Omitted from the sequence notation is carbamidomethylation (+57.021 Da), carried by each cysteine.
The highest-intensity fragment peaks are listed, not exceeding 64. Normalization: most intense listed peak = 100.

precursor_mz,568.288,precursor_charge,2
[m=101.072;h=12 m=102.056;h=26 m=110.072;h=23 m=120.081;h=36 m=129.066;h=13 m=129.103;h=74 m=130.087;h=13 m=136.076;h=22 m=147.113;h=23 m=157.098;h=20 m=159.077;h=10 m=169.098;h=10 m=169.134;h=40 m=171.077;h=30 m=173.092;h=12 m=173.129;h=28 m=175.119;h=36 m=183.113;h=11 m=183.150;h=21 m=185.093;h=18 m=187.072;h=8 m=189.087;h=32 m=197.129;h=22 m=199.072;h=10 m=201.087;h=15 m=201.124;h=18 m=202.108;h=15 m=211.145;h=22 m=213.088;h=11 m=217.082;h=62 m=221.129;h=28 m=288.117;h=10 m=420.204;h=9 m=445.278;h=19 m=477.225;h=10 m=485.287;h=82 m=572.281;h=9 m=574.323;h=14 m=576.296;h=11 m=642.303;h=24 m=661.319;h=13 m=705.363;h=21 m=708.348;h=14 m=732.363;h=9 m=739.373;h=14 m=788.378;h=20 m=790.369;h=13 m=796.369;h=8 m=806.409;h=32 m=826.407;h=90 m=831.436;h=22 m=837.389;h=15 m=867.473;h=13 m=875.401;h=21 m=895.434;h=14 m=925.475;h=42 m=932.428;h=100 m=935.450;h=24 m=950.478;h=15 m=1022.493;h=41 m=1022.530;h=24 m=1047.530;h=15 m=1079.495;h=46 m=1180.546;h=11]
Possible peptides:
* LSETMEGLQK [almost certain]
PTMs: none | Molecular formula: C47H82N12O18S | Explained intensity: 23% | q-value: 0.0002 | Protein: Target SNARE, putative (Tb11.12.0013, Q384F0) | Location: 154-163 | Species: Trypanosoma brucei | Observed mass: 1134.561 Da | Order not shown by the fragments: G7-Q9
Peak identities: 101.072 -> immonium Q; 102.056 -> immonium E; 129.103 -> y1-18; 130.087 -> y1-17; 147.113 -> y1; 173.129 -> a2; 183.113 -> b2-18; 201.124 -> b2; 445.278 -> y4; 574.323 -> y5; 705.363 -> y6; 806.409 -> y7; 935.450 -> y8; 1022.493 -> y9

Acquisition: Source organism: Trypanosoma brucei. The study asks which proteins lie close to the flagellar tip protein CARP3, which is needed for social motility and tsetse fly salivary gland colonization in Trypanosoma brucei. Experimental condition: material: cells; time: bloodstream form. Enzymatic digestion was performed using trypsin. Source instrument: Q Exactive. Fragments with a clear isotope pattern were recalculated as singly charged ions.